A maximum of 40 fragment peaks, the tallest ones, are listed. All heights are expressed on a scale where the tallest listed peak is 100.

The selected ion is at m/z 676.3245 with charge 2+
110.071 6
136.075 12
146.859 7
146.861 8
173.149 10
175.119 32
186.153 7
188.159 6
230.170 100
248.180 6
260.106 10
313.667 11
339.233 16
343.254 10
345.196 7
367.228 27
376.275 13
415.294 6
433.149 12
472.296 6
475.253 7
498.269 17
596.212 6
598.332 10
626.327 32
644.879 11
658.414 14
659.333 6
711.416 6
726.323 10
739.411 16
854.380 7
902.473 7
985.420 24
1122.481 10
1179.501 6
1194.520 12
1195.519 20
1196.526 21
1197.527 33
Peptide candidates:
1. (tmt)-HMQLYC(cam)DR, high
PTMs: a TMT 6/10/11-plex tag on the N-terminus and carbamidomethylation on C6; Elemental formula: C54[13C]4H91N16[15N]O16S2; Calculated mass: 1350.6376 Da; Explained intensity: 58%; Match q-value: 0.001; Observed mass: 1350.634 Da; Residues the ladder does not order: C6-D7
Peak assignments: 230.17 cleaved tag | 175.12 y1 | 626.33 b3 | 367.23 b1 | 985.42 y7 | 498.27 b2 | 339.23 a1 | 739.41 b4 | 433.15 y3-NH3 | 136.08 Imm-Y | 598.33 a3 | 726.32 y5 | 902.47 b5 | 854.38 y6 | 110.07 Imm-H | 711.42 a4 | 596.21 y4-NH3

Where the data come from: Species listed for the study: Homo sapiens and Bos taurus. The study maps C-terminal cyclic imide post-translational modifications in proteins and tests whether the E3 ligase adaptor cereblon recognises them as degrons. Proteomes of tissues (red blood cells, bovine lens) and human cell lines were profiled by TMT-labelled quantitative proteomics to see how cereblon regulates these modifications globally. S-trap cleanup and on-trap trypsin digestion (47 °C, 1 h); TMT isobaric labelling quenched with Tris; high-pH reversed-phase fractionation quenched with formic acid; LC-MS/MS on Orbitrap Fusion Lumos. Sample details: strain: MM.1S; material: cells. Cleavage enzyme: trypsin. Fragment spectra were generated by HCD and measured on Orbitrap Fusion Lumos.